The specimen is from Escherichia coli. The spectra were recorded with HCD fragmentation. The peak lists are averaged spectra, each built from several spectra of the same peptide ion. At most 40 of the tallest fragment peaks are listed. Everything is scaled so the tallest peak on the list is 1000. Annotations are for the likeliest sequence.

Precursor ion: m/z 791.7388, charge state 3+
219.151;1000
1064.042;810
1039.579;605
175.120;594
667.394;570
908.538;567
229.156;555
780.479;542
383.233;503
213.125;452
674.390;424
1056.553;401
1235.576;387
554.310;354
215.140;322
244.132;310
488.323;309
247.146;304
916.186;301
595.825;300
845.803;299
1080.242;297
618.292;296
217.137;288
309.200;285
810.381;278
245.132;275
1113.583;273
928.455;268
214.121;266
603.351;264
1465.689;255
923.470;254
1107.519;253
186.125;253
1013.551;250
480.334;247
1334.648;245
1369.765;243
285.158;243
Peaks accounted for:
a2	219.15
y17^2	1064.04
y8	1039.58
y1	175.12
y5	667.39
y7	908.54
y6	780.48
b10	1235.58
y4	554.31
b2	247.15
b10^2	618.29
b6	810.38
y18^2	1113.58
b12	1465.69
b9	1107.52
b11	1334.65
First choice: FVDEYRAPEQVMQLIEHLR
Confidence: confident
Runners-up: nothing close
Molecular formula: C106H165N29O31S; Calculated mass: 2372.1947 Da; Matched intensity: 49%; Protein match: Hydrogenase maturation factor HypD (hypD, P24192); Residues: 3-21; Species: Escherichia coli; Order taken from the database: D3-R6, A7-E9, E16-L18